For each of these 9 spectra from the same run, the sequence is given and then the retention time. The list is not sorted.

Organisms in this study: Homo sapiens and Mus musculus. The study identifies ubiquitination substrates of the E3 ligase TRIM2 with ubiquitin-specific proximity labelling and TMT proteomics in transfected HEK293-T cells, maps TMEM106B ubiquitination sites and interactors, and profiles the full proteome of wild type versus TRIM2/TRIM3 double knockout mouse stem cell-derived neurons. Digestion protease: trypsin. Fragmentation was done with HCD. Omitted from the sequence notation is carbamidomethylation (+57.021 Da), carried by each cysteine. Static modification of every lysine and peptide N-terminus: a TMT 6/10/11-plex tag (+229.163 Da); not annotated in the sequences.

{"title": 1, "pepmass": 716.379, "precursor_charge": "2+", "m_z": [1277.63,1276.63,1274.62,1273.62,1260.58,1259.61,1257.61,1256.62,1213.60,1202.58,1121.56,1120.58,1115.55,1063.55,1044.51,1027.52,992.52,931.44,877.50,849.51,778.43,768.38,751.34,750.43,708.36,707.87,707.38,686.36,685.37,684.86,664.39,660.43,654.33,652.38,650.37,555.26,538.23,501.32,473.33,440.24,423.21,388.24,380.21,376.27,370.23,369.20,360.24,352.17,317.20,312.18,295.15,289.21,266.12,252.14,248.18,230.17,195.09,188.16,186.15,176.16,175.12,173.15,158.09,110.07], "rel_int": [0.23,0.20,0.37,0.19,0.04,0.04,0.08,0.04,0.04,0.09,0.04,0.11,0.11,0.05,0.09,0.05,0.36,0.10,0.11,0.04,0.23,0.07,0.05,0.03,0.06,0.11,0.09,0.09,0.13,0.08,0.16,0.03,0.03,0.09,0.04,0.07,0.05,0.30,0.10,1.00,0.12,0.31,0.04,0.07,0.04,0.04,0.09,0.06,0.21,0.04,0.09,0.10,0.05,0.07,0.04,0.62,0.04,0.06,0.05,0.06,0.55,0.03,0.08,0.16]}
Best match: SALYNVDAGHR
Confidence in the match: 99%
Peak annotations: immonium H (110.07), y1-NH3 (158.09), y1 (175.12), internal GH (195.09), whole tag (230.17), internal AGH (266.12), a1 (289.21), y2-NH3 (295.15), y2 (312.18), b1 (317.20), y3-NH3 (352.17), a2 (360.24), y3 (369.20), b2-H2O (370.23), b2 (388.24), y4-NH3 (423.21), y4 (440.24), a3 (473.33), b3 (501.32), y5-NH3 (538.23), y5 (555.26), y6 (654.33), b4 (664.39), prec-H2O^2 (707.38), prec-NH3^2 (707.87), a5 (750.43), y7-NH3 (751.34), y7 (768.38), b5 (778.43), b6 (877.50), y8 (931.44), b7 (992.52), b8 (1063.55), y10 (1115.55), b9 (1120.58)
RT (min): 30.8

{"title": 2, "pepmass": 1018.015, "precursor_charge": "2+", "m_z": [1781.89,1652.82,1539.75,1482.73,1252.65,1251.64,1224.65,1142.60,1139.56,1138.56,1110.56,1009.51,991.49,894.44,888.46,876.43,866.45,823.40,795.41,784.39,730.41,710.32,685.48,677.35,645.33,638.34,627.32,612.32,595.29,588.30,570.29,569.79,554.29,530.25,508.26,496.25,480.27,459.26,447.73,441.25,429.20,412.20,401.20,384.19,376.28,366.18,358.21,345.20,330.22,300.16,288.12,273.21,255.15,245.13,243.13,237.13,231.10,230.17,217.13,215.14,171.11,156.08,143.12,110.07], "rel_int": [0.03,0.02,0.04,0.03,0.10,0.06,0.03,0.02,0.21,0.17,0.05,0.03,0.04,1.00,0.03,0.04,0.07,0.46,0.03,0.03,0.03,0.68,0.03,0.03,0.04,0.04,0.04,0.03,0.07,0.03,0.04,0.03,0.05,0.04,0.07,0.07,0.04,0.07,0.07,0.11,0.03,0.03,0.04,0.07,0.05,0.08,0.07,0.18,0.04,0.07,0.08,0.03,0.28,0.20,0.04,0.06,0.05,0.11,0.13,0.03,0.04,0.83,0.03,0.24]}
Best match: DYSDLAPFITEGLEVH
Confidence in the match: 99%
Peak annotations: immonium H (110.07), internal GL-CO (143.12), y1 (156.08), internal GL (171.11), internal IT (215.14), internal PF-CO (217.13), whole tag (230.17), internal TE (231.10), y2-H2O (237.13), internal LE (243.13), internal PF (245.13), y2 (255.15), internal TEG (288.12), internal DLA (300.16), b1 (345.20), internal PFI (358.21), y3-H2O (366.18), y3 (384.19), internal ITEG (401.20), internal EGLE (429.20), internal PFIT (459.26), a2 (480.27), b2 (508.26), y5 (554.29), internal PFITE (588.30), b3 (595.29), internal PFITEG (645.33), b4 (710.32), y7 (784.39), a5 (795.41), b5 (823.40), a6 (866.45), b6-H2O (876.43), b6 (894.44), b7 (991.49), a8 (1110.56), b8 (1138.56), b8+i (1139.56), b9 (1251.64)
RT (min): 87.0

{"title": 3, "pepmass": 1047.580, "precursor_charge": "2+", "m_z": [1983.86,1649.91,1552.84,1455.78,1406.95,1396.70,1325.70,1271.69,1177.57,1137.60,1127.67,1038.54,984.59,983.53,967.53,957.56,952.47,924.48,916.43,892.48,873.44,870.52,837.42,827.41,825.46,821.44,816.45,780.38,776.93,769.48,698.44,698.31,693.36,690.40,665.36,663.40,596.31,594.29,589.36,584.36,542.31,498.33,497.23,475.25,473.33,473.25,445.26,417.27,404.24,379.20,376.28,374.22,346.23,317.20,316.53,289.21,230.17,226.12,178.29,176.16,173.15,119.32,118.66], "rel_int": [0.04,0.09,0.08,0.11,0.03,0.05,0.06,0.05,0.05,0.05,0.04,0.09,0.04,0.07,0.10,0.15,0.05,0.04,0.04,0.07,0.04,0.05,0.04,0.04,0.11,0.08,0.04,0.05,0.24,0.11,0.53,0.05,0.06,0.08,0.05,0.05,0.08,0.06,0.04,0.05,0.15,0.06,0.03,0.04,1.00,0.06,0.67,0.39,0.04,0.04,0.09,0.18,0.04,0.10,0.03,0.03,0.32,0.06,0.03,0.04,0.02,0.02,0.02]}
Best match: SGAPPPSGSAVSTAPQPK
Confidence in the match: 99%
Peak annotations: internal PQ (226.12), whole tag (230.17), a1 (289.21), b1 (317.20), a2 (346.23), b2 (374.22), y1 (376.28), internal PPPS (379.20), a3 (417.27), b3 (445.26), y2 (473.33), b4 (542.31), y3-NH3 (584.36), y4 (698.44), y5 (769.48), y14^2 (776.93), y15-H2O^2 (816.45), y15^2 (825.46), y6 (870.52), y7 (957.56), b10 (1038.54), y9 (1127.67), b11 (1137.60), b13 (1325.70), y13 (1455.78), y14 (1552.84), y15 (1649.91)
RT (min): 31.2

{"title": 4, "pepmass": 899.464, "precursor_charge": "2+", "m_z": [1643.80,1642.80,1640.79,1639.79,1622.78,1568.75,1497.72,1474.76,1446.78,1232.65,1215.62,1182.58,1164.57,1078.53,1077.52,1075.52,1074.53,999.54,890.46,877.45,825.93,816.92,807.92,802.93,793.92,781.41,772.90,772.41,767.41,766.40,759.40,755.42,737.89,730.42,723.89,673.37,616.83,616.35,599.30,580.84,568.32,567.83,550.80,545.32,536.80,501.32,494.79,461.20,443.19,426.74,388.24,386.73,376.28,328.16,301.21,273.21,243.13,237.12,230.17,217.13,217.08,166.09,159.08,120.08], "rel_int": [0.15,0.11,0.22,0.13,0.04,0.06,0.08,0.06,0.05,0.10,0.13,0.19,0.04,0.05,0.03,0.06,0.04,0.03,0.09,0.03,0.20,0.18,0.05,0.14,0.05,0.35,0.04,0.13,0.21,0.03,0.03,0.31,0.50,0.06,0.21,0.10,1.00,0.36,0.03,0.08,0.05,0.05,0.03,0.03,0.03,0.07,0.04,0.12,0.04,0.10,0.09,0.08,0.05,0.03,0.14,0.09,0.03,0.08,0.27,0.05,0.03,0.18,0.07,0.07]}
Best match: ASLDRPFTDLESAF
Confidence in the match: 99%
Peak annotations: immonium F (120.08), internal SA (159.08), y1 (166.09), internal TD (217.08), whole tag (230.17), y2 (237.12), internal LE (243.13), a1 (273.21), b1 (301.21), b2 (388.24), internal PFTD (461.20), b3 (501.32), b8-NH3^2 (550.80), b4 (616.35), b9^2 (616.83), b10^2 (673.37), b11^2 (737.89), b5-NH3 (755.42), b12^2 (781.41), b13-H2O^2 (807.92), b13^2 (816.92), prec-H2O^2 (890.46), b7-NH3 (999.54), y10-H2O (1164.57), y10 (1182.58), b9-NH3 (1215.62), b9 (1232.65), y13 (1497.72)
RT (min): 85.9

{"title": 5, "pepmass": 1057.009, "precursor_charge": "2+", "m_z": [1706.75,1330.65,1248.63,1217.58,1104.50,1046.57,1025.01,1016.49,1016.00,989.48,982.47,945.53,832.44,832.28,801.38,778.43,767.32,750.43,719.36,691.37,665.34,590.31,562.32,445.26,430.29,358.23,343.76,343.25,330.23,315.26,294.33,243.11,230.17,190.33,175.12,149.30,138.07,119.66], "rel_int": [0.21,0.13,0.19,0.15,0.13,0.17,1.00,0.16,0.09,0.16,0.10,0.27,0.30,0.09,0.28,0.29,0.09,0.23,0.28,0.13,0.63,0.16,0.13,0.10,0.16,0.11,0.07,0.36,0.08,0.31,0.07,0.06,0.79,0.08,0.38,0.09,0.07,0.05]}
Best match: ISCELLTSDVSQM(+15.99)NDR
Confidence in the match: 99%
Peak annotations: y1 (175.12), whole tag (230.17), a1 (315.26), b1 (343.25), b2 (430.29), a3 (562.32), b3 (590.31), a4 (691.37), b4 (719.36), y7-CH4SO (801.38), b5 (832.44), b6 (945.53), prec-CH4SO^2 (1025.01), b7 (1046.57), y11-CH4SO (1217.58), b9 (1248.63), y12-CH4SO (1330.65), y15-CH4SO (1706.75)
RT (min): 60.4

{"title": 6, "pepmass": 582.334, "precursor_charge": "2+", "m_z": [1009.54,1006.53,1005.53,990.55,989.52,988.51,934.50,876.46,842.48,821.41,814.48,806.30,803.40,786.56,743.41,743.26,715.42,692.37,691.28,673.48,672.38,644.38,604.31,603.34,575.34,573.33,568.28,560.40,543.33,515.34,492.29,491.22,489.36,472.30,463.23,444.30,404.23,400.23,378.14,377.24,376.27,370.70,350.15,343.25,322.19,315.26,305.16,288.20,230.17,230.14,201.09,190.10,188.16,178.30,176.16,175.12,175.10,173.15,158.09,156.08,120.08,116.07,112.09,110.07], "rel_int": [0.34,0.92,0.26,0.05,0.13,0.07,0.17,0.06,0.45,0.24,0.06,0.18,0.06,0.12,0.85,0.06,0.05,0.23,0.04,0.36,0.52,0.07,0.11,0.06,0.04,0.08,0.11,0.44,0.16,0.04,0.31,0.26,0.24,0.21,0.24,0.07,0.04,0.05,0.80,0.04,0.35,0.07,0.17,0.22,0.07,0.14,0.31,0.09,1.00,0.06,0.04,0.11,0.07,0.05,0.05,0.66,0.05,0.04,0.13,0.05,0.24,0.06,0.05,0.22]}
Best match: LEAEAVFR
Confidence in the match: 99%
Peak annotations: immonium R-NH3 (112.09), immonium F (120.08), y1-NH3 (158.09), y1 (175.12), internal EA (201.09), whole tag (230.17), y2-NH3 (305.16), a1 (315.26), y2 (322.19), b1 (343.25), y3-NH3 (404.23), a2 (444.30), b2 (472.30), y4 (492.29), a3 (515.34), b3 (543.33), prec-H2O^2 (573.33), y5-NH3 (604.31), a4 (644.38), b4 (672.38), y6 (692.37), a5 (715.42), b5 (743.41), y7-H2O (803.40), a6 (814.48), y7 (821.41), b6 (842.48)
RT (min): 58.9

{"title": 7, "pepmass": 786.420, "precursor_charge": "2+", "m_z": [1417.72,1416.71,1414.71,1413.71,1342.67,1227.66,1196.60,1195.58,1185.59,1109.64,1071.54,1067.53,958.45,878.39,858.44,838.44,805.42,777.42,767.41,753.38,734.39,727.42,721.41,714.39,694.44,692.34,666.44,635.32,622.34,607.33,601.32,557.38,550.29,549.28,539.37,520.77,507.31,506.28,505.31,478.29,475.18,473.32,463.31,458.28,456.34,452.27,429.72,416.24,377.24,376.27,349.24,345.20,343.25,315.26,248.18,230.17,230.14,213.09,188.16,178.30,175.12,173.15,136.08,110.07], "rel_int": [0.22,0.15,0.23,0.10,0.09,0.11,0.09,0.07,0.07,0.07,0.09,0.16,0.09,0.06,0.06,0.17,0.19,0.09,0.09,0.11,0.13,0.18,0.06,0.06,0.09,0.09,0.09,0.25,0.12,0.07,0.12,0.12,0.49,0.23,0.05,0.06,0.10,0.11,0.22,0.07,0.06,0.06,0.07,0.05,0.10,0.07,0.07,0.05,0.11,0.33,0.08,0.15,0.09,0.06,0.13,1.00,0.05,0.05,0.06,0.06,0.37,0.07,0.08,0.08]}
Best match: FEEVAFDEK
Confidence in the match: 99%
Peak annotations: whole tag (230.17), a1 (349.24), y1 (376.27), b1 (377.24), y2 (505.31), b2 (506.28), a3 (607.33), b3 (635.32), b4 (734.39), y4 (767.41), prec-H2O^2 (777.42), b5 (805.42), y5 (838.44), b7 (1067.53), y8 (1195.58)
RT (min): 66.6

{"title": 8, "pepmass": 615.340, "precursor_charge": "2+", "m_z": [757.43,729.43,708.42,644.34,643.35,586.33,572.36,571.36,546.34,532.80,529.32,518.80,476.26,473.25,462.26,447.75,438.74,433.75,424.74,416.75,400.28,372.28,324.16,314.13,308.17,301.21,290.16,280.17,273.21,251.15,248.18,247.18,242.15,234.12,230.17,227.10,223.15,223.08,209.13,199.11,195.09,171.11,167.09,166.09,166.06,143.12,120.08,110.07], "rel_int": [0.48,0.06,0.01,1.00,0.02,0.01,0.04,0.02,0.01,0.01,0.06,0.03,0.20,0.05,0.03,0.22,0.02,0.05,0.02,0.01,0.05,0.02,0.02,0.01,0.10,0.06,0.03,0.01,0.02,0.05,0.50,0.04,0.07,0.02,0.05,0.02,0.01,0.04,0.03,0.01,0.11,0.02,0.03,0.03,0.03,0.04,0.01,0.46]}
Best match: AVEDIHGLF
Confidence in the match: 99%
Peak annotations: immonium H (110.07), immonium F (120.08), internal GL-CO (143.12), y1 (166.09), internal HG-CO (167.09), internal GL (171.11), internal HG (195.09), internal IH-CO (223.15), whole tag (230.17), internal IH (251.15), a1 (273.21), b1 (301.21), internal IHG (308.17), a2 (372.28), b2 (400.28), b6-H2O^2 (438.74), b6^2 (447.75), y4 (473.25), b7^2 (476.26), b3 (529.32), b8^2 (532.80), y5 (586.33), b4 (644.34), a5 (729.43), b5 (757.43)
RT (min): 72.6

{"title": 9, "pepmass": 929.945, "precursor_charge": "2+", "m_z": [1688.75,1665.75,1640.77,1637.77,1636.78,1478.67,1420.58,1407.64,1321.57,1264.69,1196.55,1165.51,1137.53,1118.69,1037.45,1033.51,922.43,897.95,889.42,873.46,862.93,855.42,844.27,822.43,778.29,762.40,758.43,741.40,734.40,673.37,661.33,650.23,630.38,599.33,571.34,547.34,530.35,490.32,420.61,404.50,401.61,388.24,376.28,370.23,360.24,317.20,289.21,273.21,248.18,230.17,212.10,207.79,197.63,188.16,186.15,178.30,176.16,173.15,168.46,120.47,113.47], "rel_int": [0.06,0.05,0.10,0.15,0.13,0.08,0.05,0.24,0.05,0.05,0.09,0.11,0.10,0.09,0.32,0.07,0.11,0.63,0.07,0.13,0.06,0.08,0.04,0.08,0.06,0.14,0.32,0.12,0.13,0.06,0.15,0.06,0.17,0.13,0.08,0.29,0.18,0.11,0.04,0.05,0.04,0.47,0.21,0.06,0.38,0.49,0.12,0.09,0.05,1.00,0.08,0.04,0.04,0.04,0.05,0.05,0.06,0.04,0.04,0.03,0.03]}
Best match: SAPNYCDQM(+15.99)GNK
Confidence in the match: 99%
Peak annotations: whole tag (230.17), a1 (289.21), b1 (317.20), a2 (360.24), b2-H2O (370.23), y1 (376.28), b2 (388.24), y2 (490.32), y3 (547.34), a4 (571.34), b4 (599.33), y4-CH4SO (630.38), a5 (734.40), y5-CH4SO (758.43), b5 (762.40), y5 (822.43), y6-CH4SO (873.46), b6 (922.43), b7 (1037.45), b8 (1165.51), y8-CH4SO (1196.55), y10-CH4SO (1407.64)
RT (min): 24.9